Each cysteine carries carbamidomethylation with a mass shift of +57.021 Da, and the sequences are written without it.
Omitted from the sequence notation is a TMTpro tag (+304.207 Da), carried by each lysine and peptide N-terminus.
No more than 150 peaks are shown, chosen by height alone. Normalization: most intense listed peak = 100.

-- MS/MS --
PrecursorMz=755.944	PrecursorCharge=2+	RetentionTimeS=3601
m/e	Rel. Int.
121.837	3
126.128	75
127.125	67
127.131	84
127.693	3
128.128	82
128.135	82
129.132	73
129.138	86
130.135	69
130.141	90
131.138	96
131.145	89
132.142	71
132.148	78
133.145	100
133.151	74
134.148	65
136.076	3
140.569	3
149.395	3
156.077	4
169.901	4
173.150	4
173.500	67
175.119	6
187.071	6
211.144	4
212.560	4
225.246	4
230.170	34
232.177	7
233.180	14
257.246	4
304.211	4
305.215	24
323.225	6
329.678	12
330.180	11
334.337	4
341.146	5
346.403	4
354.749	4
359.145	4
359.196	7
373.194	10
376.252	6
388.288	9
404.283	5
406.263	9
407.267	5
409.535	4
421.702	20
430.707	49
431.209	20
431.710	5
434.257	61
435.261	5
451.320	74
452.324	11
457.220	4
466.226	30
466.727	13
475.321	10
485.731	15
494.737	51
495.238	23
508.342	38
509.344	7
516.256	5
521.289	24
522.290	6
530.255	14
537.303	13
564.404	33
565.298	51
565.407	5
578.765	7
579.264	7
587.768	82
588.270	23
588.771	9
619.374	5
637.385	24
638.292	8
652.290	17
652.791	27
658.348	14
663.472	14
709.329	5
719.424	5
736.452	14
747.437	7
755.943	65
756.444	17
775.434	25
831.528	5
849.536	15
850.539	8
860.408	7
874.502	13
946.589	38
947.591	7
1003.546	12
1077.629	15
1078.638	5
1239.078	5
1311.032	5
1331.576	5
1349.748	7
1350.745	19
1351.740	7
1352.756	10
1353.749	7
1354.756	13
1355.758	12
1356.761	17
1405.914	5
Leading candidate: EMPLVEGK 99%
Modifications: only the fixed ones | Calculated mass: 1509.8722 Da | Matched intensity: 66% | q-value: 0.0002 | Protein match: Regulator of G-protein signaling 3 (Rgs3, P49797) | Position in protein: 408-415 | Organism: Rattus norvegicus | Measured neutral mass: 1509.873 Da
Peak identities: reporter ion (126.128); reporter ion (127.125); reporter ion (127.131); reporter ion (128.128); reporter ion (128.135); reporter ion (129.132); reporter ion (129.138); reporter ion (130.135); reporter ion (130.141); reporter ion (131.138); reporter ion (131.145); reporter ion (132.142); reporter ion (132.148); reporter ion (133.145); reporter ion (133.151); reporter ion (134.148); tag ion (305.215); a1 (406.263); a1+i (407.267); b1 (434.257); b1+i (435.261); y1 (451.320); y1+i (452.324); y2 (508.342); y2+i (509.344); a2 (537.303); b2 (565.298); y3-18 (619.374); y3 (637.385); y4-17 (719.424); y4 (736.452); prec-17^2 (747.437); prec^2 (755.943); prec^2+i (756.444); b4 (775.434); y5-18 (831.528); y5 (849.536); y5+i (850.539); b5 (874.502); y6 (946.589); y6+i (947.591); b6 (1003.546); y7 (1077.629); y7+i (1078.638)

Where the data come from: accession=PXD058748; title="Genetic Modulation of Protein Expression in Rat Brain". The material is from Rattus norvegicus. Sample conditions: material: whole brain. Proteins were cut into peptides with trypsin. The mass spectrometer used was Orbitrap Fusion, with HCD as the fragmentation method.